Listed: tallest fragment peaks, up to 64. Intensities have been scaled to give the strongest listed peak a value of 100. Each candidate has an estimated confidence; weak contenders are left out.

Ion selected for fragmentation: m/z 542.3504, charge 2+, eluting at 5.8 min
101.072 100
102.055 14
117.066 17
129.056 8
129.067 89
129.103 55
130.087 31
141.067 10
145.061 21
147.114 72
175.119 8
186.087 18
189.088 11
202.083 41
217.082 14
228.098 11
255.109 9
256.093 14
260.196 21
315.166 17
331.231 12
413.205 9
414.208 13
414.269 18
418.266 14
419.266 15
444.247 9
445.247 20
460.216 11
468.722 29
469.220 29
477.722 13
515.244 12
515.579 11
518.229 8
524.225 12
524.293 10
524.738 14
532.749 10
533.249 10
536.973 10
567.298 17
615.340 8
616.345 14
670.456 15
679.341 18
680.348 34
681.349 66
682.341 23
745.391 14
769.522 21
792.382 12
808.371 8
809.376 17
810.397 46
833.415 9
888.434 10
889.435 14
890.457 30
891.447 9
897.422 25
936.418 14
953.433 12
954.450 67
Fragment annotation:
147.114 → y1 +K
414.269 → y4 +PLG
670.456 → y6 +KK
769.522 → y7 +V
202.083 → b2 +SN
315.166 → b3 +I
129.103 → y1-H2O
130.087 → y1-NH3
Possible identities:
  SNIVKKPLGK, very strong, 98%
Modifications: none | Matched intensity: 20% | Bond coverage: 5 of 9 | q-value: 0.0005 | Species: Acididesulfobacillus acetoxydans | Measured neutral mass: 1082.686 Da
Probable second peptide in the scan: GAGSENM[Oxidation]SALK [z=2] - b2 129.067, b3 186.087, y2 260.196, y3 331.231, y4 418.266, y6 679.341

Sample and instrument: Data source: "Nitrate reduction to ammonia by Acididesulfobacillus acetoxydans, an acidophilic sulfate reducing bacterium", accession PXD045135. Sample species: Acididesulfobacillus acetoxydans. Sample conditions: strain: DSM 29876; material: cells; medium: anoxic basal medium with glycerol and yeast extract; time: mid-exponential phase; treatment: nitrate as electron acceptor (20 mM nitrate). Enzymatic digestion was performed using trypsin. Fragmentation: HCD; instrument: Orbitrap Exploris 480.